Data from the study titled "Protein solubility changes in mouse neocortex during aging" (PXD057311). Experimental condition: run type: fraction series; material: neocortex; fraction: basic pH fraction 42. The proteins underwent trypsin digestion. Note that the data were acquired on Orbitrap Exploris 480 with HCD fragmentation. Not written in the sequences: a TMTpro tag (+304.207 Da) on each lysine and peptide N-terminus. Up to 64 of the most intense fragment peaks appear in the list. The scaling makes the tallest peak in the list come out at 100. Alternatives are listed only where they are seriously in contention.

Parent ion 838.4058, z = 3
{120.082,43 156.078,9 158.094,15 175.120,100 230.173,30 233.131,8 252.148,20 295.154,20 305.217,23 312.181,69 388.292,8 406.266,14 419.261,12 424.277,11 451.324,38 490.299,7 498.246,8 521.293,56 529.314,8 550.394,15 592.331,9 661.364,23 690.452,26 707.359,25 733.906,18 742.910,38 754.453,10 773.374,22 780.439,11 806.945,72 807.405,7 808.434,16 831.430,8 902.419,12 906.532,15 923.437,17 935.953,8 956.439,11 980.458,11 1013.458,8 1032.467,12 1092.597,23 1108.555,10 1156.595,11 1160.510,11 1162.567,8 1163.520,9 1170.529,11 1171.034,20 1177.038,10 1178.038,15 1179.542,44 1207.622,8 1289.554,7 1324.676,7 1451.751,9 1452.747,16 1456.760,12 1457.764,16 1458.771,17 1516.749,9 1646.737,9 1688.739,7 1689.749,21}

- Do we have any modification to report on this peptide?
  No, none to report.

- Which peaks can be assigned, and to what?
  F immonium at 120.082 | y1-NH3 at 158.094 | y1 at 175.120 | y2-NH3 at 295.154 | intact tag at 305.217 | y2 at 312.181 | b1 at 419.261 | b2 at 490.299 | y4 at 498.246 | b4 at 661.364 | y7 at 773.374 | a5 at 780.439 | b5 at 808.434 | y8 at 902.419 | y9-H2O at 1013.458 | y10 at 1160.510 | b8-NH3 at 1207.622 | y11 at 1289.554 | y14-NH3 at 1688.739

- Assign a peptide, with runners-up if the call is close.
  NANGFPYREEEEGAFGEHR (99%)

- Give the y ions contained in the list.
  y1, y2, y4, y7, y8, y10 and y11.

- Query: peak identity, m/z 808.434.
  The peak at m/z 808.434 belongs to b5, i.e. the first 5 residues (NANGF), charge 1+.

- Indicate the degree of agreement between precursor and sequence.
  Calculated m/z 838.3970 implies an error of +10.5 ppm.